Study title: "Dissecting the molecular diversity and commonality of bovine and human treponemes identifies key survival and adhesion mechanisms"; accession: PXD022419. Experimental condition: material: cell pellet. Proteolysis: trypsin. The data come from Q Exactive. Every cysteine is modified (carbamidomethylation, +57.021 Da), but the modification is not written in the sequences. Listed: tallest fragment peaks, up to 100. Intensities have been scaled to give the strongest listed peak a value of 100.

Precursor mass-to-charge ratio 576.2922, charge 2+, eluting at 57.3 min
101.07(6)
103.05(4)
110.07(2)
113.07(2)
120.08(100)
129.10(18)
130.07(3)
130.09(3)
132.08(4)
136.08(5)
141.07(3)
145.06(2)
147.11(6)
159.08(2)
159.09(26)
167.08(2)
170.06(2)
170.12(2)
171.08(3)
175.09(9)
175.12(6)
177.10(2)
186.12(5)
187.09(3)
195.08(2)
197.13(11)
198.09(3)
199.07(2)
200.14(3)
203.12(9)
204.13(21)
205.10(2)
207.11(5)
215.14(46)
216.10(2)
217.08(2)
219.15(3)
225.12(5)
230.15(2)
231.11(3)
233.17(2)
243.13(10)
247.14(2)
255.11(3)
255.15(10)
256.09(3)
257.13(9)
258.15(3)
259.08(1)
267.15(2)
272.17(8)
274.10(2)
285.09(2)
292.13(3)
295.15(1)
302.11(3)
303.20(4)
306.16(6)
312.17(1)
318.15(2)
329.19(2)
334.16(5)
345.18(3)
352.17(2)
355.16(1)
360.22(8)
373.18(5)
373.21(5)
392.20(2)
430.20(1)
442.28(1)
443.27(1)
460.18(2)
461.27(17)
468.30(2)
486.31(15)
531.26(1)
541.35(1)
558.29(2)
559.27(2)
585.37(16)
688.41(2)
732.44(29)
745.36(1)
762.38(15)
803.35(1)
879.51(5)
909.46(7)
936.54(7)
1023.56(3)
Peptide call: ELFWDTGVGK
Match confidence: 0.99
Elemental formula: C54H78N12O16
Matched intensity: 57%
Cleavages seen: 7 of 9
Precursor neutral mass: 1150.570 Da
Annotation:
120.08  immonium F
129.10  y1-H2O
130.09  y1-NH3
141.07  internal TG-H2O
147.11  y1
159.08  internal TG
159.09  immonium W
186.12  y2-H2O
199.07  internal DT-H2O
204.13  y2
215.14  a2
217.08  internal DT
225.12  b2-H2O
243.13  b2
256.09  internal DTG-H2O
258.15  internal TGV
274.10  internal DTG
302.11  internal WD
303.20  y3
306.16  internal FW-CO
334.16  internal FW
360.22  y4
373.18  y7-NH3 2+
443.27  y5-H2O
460.18  internal WDTG
461.27  y5
558.29  y6-H2O
745.36  y7-NH3
762.38  y7
909.46  y8
Probably co-isolated: GASGFFVLTPR (2+), giving y1 175.12, b3 216.10, y2 272.17, y4 486.31, y5 585.37, y6 732.44, y7 879.51, y8 936.54, y9 1023.56